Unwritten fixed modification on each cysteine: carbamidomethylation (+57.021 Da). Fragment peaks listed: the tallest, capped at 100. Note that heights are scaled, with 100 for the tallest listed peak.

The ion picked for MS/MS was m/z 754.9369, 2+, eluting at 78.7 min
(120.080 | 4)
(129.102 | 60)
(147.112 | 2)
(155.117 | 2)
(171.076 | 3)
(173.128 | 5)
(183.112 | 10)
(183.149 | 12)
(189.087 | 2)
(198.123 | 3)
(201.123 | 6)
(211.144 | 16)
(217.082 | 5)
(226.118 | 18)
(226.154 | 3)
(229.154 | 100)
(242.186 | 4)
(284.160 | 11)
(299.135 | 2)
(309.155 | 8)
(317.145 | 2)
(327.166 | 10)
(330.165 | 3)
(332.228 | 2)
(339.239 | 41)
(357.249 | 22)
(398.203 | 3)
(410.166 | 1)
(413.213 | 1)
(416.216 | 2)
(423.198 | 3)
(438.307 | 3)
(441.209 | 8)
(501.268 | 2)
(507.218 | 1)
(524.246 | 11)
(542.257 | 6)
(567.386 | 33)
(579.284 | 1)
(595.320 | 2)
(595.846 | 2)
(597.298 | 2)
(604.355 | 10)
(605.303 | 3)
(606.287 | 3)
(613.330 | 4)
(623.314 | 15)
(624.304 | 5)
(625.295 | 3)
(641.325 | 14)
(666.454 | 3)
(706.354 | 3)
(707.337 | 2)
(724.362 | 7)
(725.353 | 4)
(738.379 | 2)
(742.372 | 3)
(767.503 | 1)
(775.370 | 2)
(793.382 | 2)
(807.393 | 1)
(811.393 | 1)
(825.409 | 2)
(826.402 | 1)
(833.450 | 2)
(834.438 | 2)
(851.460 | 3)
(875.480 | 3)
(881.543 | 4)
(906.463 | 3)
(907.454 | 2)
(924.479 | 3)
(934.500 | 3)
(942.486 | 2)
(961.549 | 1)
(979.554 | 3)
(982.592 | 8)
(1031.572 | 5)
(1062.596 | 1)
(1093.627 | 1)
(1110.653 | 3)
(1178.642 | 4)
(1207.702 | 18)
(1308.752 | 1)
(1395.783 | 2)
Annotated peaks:
- 229.154: y2 +PL
- 357.249: y3 +K
- 567.386: y5 +PI
- 666.454: y6 +V
- 767.503: y7 +T
- 881.543: y8 +N
- 982.592: y9 +T
- 1110.653: y10 +Q
- 1207.702: y11 +P
- 604.355: y11++
- 1308.752: y12 +T
- 1395.783: y13 +S
- 201.123: b2 +IS
- 742.372: b7
- 942.486: b9 +TV
- 211.144: y2-H2O
- 339.239: y3-H2O
- 1093.627: y10-NH3
- 595.846: y11-NH3++
- 183.112: b2-H2O
- 284.160: b3-H2O
- 724.362: b7-H2O
- 825.409: b8-H2O
- 924.479: b9-H2O
- 173.128: a2
- 171.076: internal ST-H2O
- 189.087: internal ST
- 198.123: internal PQ-CO
- 226.118: internal PQ
- 226.154: internal KP
- 242.186: internal IK
- 299.135: internal TNT-H2O
- 309.155: internal TPQ-H2O
- 317.145: internal TNT
- 327.166: internal TPQ
- 416.216: internal TNTV
- 438.307: internal VPIK
- 441.209: internal PQTN
- 542.257: internal PQTNT
- 641.325: internal PQTNTV
First choice: ISTPQTNTVPIKPL
Est. probability: 99%
Chemical formula: C68H117N17O21; Share of listed intensity explained: 67%; Bond coverage: 11 of 13; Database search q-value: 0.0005; Protein: WW domain-containing adapter protein with coiled-coil (WAC, Q9BTA9); Species: Homo sapiens; Precursor neutral mass: 1507.859 Da; Peptide ends: one end was not made by the enzyme

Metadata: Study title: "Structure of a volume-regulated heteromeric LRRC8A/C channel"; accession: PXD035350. Species in the dataset: Homo sapiens and Mus musculus. Digestion was done with trypsin. The data come from Orbitrap Exploris 480.